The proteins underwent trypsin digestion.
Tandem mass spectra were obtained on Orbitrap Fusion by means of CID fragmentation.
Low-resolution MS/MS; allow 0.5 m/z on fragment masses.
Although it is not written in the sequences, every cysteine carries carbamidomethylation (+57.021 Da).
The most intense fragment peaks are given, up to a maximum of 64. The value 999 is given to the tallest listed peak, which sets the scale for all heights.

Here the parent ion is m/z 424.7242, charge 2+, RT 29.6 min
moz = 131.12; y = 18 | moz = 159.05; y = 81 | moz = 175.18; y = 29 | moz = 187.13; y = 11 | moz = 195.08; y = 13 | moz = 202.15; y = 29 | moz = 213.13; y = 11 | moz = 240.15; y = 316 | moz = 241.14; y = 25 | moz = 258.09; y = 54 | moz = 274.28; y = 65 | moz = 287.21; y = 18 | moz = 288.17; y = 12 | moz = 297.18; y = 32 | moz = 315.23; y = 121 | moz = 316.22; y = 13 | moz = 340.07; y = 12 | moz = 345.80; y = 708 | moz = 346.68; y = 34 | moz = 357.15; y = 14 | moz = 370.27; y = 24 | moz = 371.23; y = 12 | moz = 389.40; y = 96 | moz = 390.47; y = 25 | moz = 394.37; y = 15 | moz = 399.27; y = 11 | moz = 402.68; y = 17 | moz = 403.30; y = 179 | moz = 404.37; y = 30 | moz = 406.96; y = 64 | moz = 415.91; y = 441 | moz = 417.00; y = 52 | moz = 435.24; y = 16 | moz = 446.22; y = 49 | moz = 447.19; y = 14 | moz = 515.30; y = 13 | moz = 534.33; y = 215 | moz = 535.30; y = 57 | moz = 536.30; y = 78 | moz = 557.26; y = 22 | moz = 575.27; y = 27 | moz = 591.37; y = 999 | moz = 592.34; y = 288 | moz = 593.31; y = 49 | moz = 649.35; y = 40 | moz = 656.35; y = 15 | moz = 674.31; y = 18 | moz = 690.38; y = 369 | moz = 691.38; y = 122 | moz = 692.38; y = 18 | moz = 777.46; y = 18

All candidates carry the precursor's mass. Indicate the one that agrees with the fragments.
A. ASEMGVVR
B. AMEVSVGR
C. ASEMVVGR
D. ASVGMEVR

ASVGMEVR, listed as D. For the b and y ions, the match counts are 10 for A, 4 for B, 8 for C and 15 for D.

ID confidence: 99%
What each peak is:
b2 159.05
y1 175.18
b3-H2O 240.15
b3 258.09
y2 274.28
b4-H2O 297.18
b4 315.23
y6^2+ 345.80
y7^2+ 389.40
y3 403.30
y3 M+1 404.37
parent-H2O^2+ 415.91
b5 446.22
b5 M+1 447.19
y4 534.33
y4 M+1 535.30
b6-H2O 557.26
b6 575.27
y5 591.37
y5 M+1 592.34
y6 690.38
y6 M+1 691.38